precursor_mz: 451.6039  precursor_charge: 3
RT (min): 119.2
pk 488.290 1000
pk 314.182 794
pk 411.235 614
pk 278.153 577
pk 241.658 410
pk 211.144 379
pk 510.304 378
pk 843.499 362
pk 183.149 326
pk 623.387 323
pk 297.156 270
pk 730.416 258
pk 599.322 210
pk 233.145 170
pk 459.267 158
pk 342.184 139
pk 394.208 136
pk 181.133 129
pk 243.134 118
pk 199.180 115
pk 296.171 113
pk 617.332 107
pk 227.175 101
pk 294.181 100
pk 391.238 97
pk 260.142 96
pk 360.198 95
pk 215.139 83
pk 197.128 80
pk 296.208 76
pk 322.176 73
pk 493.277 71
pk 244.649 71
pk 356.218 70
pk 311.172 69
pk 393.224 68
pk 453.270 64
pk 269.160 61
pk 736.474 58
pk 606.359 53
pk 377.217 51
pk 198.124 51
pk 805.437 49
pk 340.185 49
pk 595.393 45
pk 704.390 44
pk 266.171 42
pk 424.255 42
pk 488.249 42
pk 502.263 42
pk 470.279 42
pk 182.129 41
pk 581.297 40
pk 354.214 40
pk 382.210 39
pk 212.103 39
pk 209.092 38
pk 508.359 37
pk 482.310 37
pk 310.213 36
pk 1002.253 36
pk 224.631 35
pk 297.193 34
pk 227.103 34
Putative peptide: KANPVLLEPIMK
Assignment confidence: very high, 99%
Modified residues: none
Formula: C62H109N15O16S
Error: +0.1 ppm
Intensity explained: 82%
Backbone bonds with an ion: 8 of 11
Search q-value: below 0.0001
Stretches of unproven order: K1-N3, M11-K12
Explained peaks: y2+ 278.153, y3+ 391.238, y4+ 488.290, y4++ 244.649, y5+ 617.332, y6+ 730.416, y7+ 843.499, b3+ 314.182, b4+ 411.235, b5+ 510.304, b6+ 623.387, b7+ 736.474, y2-H2O+ 260.142, y4-H2O+ 470.279, y5-H2O+ 599.322, b2-H2O+ 182.129, b3-H2O+ 296.171, b3-NH3+ 297.156, b4-H2O+ 393.224, b4-NH3+ 394.208, b5-NH3+ 493.277, b6-NH3+ 606.359, b8-H2O++ 424.255, a5+ 482.310, a6+ 595.393, internal PI-CO 183.149, internal PV 197.128, internal LL-CO 199.180, internal EP-H2O 209.092, internal PI 211.144, internal NP 212.103, internal LE-CO 215.139, internal EP 227.103, internal LL 227.175, internal LE 243.134, internal PVL 310.213, internal NPV 311.172, internal LEP-H2O 322.176, internal LEP 340.185, internal PIM 342.184, internal LLE 356.218, internal ANPV 382.210, internal LLEP 453.270

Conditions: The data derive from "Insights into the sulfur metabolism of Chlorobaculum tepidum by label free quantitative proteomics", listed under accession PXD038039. Taxon: Chlorobaculum tepidum TLS. Sample details: material: whole cell lysate; time: 40 hours post incubation. Protease for the digest: trypsin. Fragmentation = HCD.